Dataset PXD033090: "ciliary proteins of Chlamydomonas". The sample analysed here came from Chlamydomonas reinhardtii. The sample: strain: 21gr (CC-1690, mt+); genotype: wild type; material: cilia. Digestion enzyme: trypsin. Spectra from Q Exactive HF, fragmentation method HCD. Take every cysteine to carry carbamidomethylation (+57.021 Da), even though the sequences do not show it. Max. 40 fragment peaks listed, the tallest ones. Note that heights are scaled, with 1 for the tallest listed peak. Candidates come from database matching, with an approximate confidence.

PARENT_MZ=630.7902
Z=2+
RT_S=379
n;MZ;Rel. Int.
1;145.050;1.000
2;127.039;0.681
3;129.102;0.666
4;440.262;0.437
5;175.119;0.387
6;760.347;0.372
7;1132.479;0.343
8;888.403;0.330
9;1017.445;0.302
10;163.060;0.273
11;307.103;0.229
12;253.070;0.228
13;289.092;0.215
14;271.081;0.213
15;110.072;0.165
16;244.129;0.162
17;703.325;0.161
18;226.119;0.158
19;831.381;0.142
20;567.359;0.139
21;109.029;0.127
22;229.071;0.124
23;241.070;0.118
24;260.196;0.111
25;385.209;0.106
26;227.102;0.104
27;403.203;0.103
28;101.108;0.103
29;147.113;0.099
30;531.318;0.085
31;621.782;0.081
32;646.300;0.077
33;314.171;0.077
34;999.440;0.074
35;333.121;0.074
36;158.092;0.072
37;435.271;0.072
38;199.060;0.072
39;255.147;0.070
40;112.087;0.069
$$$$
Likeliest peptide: KDEGAGGGWGGGGR - 0.99
Chemical formula: C51H77N19O19; Calculated monoisotopic mass: 1259.5643 Da; Precursor error: +1.2 ppm; Intensity explained: 36%; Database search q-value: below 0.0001; Protein: adenylate kinase (CHLRE_06g249900v5, A8HYW3); Position in protein: 636-649; Species: Chlamydomonas reinhardtii; Measured neutral mass: 1259.566 Da; Order not shown by the fragments: G8-W9
Peak labels:
101.11: a1
112.09: imm(R-NH3)
158.09: y1-NH3
175.12: y1
226.12: b2-H2O
227.10: b2-NH3
244.13: b2
403.20: y5
621.78: prec-H2O++
646.30: y7
703.33: y8
760.35: y9
831.38: y10
888.40: y11
999.44: y12-H2O
1017.45: y12
1132.48: y13